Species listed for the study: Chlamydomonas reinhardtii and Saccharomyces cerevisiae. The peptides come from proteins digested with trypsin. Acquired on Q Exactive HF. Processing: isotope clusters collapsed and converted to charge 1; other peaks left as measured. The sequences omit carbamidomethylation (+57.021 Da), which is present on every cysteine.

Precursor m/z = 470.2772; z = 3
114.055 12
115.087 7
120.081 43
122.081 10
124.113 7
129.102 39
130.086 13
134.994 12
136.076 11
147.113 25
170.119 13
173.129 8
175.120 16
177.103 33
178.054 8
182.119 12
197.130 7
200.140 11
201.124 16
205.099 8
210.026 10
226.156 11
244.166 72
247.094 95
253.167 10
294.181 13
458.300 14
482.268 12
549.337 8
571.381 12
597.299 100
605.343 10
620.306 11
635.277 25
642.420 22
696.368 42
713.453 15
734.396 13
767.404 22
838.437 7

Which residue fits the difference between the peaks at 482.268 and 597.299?
Taking the difference yields 115.031, in agreement with aspartate (D), residue mass 115.027.

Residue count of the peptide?
Residues: 13.

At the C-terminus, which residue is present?
Residue: lysine (K).

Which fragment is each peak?
597.299 -> b5, 244.166 -> y2, 696.368 -> b6, 129.102 -> y1-H2O, 147.113 -> y1, 767.404 -> b7, 642.420 -> y6, 175.120 -> b3-H2O^2+, 713.453 -> y7, 458.300 -> y4, 130.086 -> y1-NH3, 571.381 -> y5, 482.268 -> b4, 226.156 -> y2-H2O, 253.167 -> b2-NH3, 838.437 -> b8

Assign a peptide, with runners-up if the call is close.
1. LRPDDVAALTLPK (confidence 99%)

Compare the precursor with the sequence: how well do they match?
The expected m/z is 470.2768, making the error +0.9 ppm.

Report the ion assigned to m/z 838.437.
The peak at m/z 838.437 is assigned to b8, which represents the first 8 residues (LRPDDVAA), charge 1+.

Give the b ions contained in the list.
b4, b5, b6, b7 and b8.

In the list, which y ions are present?
y1, y2, y4, y5, y6 and y7.